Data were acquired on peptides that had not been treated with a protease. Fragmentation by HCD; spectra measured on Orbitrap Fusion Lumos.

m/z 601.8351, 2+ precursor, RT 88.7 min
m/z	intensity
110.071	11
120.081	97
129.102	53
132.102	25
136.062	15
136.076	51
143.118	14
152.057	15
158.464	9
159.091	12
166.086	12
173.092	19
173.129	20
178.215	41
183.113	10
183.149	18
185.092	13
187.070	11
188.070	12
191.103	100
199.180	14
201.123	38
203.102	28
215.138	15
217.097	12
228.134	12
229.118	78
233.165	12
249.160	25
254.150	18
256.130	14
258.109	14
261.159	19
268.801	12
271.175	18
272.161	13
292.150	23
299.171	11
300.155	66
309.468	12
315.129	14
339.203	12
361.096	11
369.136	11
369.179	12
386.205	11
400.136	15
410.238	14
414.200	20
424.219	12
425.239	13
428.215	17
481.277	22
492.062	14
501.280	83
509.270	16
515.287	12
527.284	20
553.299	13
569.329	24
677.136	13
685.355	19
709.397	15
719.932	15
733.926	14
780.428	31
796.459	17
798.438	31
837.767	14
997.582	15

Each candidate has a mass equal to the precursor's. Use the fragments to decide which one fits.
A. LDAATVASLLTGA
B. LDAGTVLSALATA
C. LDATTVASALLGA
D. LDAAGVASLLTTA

D
Tally of matched b and y ions: 2 for A, 3 for B, 2 for C and 8 for D.

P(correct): 0.99
Ion assignments:
173.092,y2-18
191.103,y2
201.123,a2
228.134,int. AGV
229.118,b2
258.109,int. DAA
272.161,a3
292.150,y3
299.171,int. AAGV
300.155,b3
315.129,int. DAAG
428.215,b5
509.270,b6-18
527.284,b6
685.355,b8
780.428,b9-18
798.438,b9